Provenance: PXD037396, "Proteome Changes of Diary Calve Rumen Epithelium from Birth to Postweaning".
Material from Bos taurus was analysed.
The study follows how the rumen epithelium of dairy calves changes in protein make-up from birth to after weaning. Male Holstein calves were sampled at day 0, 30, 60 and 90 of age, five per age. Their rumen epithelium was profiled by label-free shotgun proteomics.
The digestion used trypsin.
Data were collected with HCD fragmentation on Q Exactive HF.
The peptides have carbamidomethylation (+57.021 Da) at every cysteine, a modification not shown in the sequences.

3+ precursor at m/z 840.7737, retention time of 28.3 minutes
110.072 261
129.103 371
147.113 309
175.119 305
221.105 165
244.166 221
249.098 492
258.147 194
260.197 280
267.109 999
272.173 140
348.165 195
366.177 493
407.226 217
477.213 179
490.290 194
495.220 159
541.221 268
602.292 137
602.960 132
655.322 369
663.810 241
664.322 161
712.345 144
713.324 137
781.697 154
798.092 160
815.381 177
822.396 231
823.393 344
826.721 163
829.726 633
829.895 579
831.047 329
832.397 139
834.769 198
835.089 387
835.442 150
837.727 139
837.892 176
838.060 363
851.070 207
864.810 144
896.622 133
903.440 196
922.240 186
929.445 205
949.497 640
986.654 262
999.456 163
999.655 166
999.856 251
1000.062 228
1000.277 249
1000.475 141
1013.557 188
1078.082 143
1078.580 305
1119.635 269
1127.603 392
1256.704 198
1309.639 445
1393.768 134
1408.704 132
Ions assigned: immonium H 110.072, y1-H2O 129.103, y1 147.113, b2-H2O 249.098, int. EK 258.147, y2 260.197, b2 267.109, b3-H2O 348.165, b3 366.177, b4-H2O 477.213, y4 490.290, b4 495.220, b14-H2O^2 829.895, precursor-H2O^3 834.769, precursor-NH3^3 835.089, y16^2 949.497, y17^2 1013.557, y18^2 1078.082, y18^2 M+1 1078.580, y9 1119.635, y19^2 1127.603, y10 1256.704, y11 1393.768
Suggested sequence: EHVEKPGNVHHHFQQLLTELK
Probability: 99%
PTMs: none; Theoretical neutral mass: 2519.3033 Da; Error: -1.6 ppm; Matched intensity: 46%; Bonds covered: 10 of 20; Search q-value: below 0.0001; Order not shown by the fragments: E1-H2, P6-H10, F13-L17, T18-E19